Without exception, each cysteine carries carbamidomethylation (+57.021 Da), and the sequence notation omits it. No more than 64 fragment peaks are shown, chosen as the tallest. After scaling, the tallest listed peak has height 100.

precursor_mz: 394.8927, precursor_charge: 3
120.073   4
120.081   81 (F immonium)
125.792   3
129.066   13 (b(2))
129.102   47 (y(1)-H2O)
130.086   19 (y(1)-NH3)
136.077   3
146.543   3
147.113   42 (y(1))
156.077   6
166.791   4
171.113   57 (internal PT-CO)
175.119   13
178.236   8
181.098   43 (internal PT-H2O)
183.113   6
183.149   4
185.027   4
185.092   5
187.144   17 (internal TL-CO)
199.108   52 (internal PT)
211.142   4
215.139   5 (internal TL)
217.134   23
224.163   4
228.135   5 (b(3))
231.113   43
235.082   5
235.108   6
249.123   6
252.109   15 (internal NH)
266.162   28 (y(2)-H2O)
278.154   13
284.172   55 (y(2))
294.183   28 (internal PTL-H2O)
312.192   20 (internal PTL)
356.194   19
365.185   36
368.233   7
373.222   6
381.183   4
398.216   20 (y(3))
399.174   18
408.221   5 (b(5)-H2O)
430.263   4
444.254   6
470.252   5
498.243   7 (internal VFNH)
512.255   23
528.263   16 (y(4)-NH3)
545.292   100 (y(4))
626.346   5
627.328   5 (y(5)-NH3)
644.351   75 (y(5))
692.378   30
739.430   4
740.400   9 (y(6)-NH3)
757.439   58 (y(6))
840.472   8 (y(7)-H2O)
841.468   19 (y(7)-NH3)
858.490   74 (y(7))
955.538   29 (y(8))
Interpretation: AGVPTLVFNHK, 99%
Mods: none; Precursor error: +0.5 ppm; Intensity explained: 74%; Cleavages seen: 9 of 10; Species: Trichoplusia ni; Order not shown by the fragments: A1-G2

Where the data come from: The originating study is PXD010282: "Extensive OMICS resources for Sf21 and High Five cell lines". The study covers Spodoptera frugiperda and Trichoplusia ni. Conditions of this sample: strain: High Five; material: cells; extract: tryptic peptides, high pH reversed-phase prefractionated; method: MaxQuant Andromeda peak list, HCD FTMS. The sample was digested using trypsin. Multiply charged fragments may be listed at their singly charged m/z, since the data were charge-deconvoluted.